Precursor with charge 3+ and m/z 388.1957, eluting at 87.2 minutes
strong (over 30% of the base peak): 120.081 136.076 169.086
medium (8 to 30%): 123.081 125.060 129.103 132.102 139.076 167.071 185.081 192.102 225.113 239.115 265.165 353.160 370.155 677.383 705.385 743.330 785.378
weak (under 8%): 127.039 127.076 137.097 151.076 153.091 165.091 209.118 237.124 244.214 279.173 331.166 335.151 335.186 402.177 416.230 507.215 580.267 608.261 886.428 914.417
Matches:
1) LYTHMTHFL, near certain, 99%
Calculated monoisotopic mass: 1161.5641 Da; Matched intensity: 38%; Cleavages seen: 5 of 8; Precursor neutral mass: 1161.565 Da; Residues the ladder does not order: L1-Y2, H4-T6
Annotation:
m/z 120.081: Imm-F
m/z 132.102: y1
m/z 136.076: Imm-Y
m/z 279.173: y2
m/z 370.155: THM internal
m/z 402.177: YTH internal
m/z 416.230: y3
m/z 507.215: HMTH internal
m/z 785.378: y6
m/z 886.428: y7

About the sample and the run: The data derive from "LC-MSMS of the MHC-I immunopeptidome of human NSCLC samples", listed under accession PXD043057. Sample origin: Homo sapiens. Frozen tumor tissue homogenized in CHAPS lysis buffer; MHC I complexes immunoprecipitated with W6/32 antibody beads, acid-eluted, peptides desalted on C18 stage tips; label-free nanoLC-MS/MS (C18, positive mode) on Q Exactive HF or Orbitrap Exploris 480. Measurement was carried out with no protease digestion.